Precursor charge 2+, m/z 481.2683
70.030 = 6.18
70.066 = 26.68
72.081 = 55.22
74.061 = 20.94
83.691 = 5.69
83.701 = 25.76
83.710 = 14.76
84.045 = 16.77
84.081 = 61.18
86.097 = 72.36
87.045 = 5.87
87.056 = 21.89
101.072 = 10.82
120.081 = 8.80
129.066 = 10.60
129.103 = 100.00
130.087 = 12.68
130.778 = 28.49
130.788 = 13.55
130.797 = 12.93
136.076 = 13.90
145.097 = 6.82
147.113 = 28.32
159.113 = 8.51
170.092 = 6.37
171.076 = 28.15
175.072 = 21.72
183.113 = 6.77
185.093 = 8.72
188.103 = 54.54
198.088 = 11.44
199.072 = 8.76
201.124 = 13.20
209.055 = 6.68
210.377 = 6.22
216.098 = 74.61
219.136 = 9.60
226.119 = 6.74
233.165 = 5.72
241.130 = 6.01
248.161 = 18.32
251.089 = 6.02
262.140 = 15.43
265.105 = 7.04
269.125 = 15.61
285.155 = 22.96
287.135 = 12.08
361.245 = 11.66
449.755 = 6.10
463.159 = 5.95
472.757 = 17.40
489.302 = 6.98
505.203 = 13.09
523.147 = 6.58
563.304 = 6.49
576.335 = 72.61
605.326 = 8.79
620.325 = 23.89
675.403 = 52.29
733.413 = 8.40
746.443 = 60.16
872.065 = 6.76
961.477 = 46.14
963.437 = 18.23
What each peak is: 72.081 is imm V, 74.061 is imm T, 84.045 is imm Q-NH3, 84.081 is imm K-NH3, 86.097 is imm L/I, 87.056 is a1+, 101.072 is imm Q, 129.103 is y1-H2O+, 130.087 is y1-NH3+, 147.113 is y1+, 188.103 is a2+, 198.088 is b2-H2O+, 199.072 is b2-NH3+, 216.098 is b2+, 248.161 is y2+, 269.125 is b3-H2O+, 287.135 is b3+, 361.245 is y3+, 472.757 is parent-NH3++, 489.302 is y4+, 576.335 is y5+, 675.403 is y6+, 746.443 is y7+
Top candidate: NTAVSQLTK (0.99)
Elemental formula: C40H72N12O15
Monoisotopic mass: 960.5240 Da
Error: -2.0 ppm
Cleavages seen: 7 of 8
Protein: Structural maintenance of chromosomes protein 4 (SMC4, Q9NTJ3)
Location: 514-522
Precursor neutral mass: 960.522 Da

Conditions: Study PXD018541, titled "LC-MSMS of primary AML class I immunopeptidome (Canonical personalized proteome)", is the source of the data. Organism(s): Homo sapiens. Sample details: material: leukemic blasts; clinical group: acute myeloid leukemia; extract: MHC class I peptides. Enzyme field: none; sample not digested. The peptides were measured on Q Exactive HF.